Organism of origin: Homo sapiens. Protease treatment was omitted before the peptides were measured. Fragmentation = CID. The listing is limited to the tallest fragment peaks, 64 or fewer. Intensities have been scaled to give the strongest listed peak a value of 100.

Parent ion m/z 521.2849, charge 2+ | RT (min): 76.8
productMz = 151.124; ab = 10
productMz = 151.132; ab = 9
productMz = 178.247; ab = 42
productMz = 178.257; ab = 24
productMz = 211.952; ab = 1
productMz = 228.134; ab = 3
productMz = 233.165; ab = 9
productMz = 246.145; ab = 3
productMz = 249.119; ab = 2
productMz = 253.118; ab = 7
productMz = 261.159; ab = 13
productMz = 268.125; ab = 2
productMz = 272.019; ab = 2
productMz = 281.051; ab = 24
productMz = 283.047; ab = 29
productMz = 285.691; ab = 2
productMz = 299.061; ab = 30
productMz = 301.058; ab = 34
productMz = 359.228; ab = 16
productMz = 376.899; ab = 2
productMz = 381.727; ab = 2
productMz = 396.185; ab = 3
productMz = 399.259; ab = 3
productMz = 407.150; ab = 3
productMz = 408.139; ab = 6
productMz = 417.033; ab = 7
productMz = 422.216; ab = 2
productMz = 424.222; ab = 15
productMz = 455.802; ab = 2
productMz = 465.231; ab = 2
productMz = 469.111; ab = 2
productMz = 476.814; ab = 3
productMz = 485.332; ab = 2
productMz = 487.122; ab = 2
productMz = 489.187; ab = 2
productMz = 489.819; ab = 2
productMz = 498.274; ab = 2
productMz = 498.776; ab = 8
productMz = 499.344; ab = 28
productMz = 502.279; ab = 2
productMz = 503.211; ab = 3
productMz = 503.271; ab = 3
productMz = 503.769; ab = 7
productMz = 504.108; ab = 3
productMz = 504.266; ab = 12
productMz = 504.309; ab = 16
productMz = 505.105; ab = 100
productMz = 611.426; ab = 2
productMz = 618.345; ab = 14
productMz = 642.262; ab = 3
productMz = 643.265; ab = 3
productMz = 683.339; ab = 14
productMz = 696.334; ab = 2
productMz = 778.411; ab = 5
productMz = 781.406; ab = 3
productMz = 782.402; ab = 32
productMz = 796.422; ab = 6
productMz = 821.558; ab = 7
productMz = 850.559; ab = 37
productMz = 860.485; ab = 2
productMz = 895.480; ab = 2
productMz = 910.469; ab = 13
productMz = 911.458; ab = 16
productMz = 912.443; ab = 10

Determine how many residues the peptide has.
9 amino acid residues.

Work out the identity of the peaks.
228.134 (y2-H2O); 233.165 (a2); 246.145 (y2); 261.159 (b2); 359.228 (y3); 424.222 (b3); 618.345 (y6); 683.339 (b6); 778.411 (b7-H2O); 781.406 (y7); 796.422 (b7); 910.469 (b8)

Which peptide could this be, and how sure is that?
FIYTGTLNL
Assignment confidence: 99%

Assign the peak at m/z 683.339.
That peak, m/z 683.339, is b6: the first 6 residues (FIYTGT), charge 1+.

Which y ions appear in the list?
y2, y3, y6 and y7.

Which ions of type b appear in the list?
b2, b3, b6, b7 and b8.

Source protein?
Myoneurin (MYNN, Q9NPC7), residues 79 to 87.